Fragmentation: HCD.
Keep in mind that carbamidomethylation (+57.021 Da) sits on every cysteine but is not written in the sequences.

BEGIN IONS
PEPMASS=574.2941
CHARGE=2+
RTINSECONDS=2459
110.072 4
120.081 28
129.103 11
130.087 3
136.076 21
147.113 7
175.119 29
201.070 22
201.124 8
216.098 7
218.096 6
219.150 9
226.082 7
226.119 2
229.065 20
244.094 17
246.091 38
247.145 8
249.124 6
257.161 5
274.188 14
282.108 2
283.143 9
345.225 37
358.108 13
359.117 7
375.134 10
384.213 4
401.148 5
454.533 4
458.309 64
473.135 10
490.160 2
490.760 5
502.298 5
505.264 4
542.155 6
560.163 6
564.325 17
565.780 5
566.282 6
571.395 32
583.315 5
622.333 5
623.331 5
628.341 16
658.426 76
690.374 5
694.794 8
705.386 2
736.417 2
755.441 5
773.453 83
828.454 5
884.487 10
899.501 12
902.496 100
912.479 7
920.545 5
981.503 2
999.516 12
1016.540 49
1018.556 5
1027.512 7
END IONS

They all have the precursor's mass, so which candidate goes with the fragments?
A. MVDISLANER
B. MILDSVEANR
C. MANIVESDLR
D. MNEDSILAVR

(D)
b and y ions with a match: 2 for A, 2 for B, 2 for C and 12 for D.

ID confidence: very strong, 99%
What each peak is:
175.12 → y1
274.19 → y2
345.23 → y3
458.31 → y4
571.40 → y5
658.43 → y6
773.45 → y7
902.50 → y8
1016.54 → y9
246.09 → b2
375.13 → b3
490.16 → b4
257.16 → y2-NH3
755.44 → y7-H2O
884.49 → y8-H2O
999.52 → y9-NH3
229.07 → b2-NH3
358.11 → b3-NH3
473.14 → b4-NH3
560.16 → b5-NH3
218.10 → a2
565.78 → precursor-NH3++
201.12 → internal-SI
216.10 → internal-NE-CO
226.08 → internal-NE-H2O
244.09 → internal-NE
359.12 → internal-NED
566.28 → precursor-NH3++ isotope